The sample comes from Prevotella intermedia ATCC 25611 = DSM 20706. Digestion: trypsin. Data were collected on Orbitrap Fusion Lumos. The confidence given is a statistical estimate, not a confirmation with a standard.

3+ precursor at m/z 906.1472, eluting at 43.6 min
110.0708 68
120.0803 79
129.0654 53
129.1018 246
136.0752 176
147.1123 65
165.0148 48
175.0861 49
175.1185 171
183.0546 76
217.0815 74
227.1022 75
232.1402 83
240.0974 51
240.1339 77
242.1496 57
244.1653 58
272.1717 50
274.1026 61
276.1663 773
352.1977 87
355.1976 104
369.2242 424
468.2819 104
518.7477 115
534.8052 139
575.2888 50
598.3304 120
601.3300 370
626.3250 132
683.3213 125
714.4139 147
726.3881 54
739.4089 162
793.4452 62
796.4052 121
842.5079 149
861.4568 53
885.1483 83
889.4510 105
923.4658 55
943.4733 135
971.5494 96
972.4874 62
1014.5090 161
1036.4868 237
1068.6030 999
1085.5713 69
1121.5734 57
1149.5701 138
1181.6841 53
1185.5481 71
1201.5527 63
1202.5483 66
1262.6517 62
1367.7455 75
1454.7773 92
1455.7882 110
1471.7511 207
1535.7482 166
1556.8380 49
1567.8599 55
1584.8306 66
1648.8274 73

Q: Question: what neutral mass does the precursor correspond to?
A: With 1.00728 as the proton mass, (m/z − 1.00728) × 3 = 2715.420 Da.

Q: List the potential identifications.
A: INRVDQYM[Oxidation]ILSGEIPEKLPLDTR, 99%

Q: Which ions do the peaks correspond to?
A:
y(1)+: 175.1185
y(2)+: 276.1663
y(5)+: 601.3300
y(6)+: 714.4139
y(7)+: 842.5079
y(8)+: 971.5494
y(9)+: 1068.6030
y(9)++: 534.8052
y(10)+: 1181.6841
y(12)+: 1367.7455
y(13)+: 1454.7773
y(14)+: 1567.8599
b(5)+: 598.3304
b(6)+: 726.3881
b(7)+: 889.4510
b(8)+: 1036.4868
b(8)++: 518.7477
b(9)+: 1149.5701
b(9)++: 575.2888
b(10)+: 1262.6517
b(13)+: 1535.7482
b(14)+: 1648.8274
b(8)-CH4SO+: 972.4874
b(9)-CH4SO+: 1085.5713
b(13)-CH4SO+: 1471.7511
b(14)-CH4SO+: 1584.8306
a(7)+: 861.4568
a(9)+: 1121.5734
DT internal: 217.0815
PE internal: 227.1022
SGE internal: 274.1026
PEK internal: 355.1976
IPEK internal: 468.2819
Y immonium: 136.0752
y(13)+ isotope: 1455.7882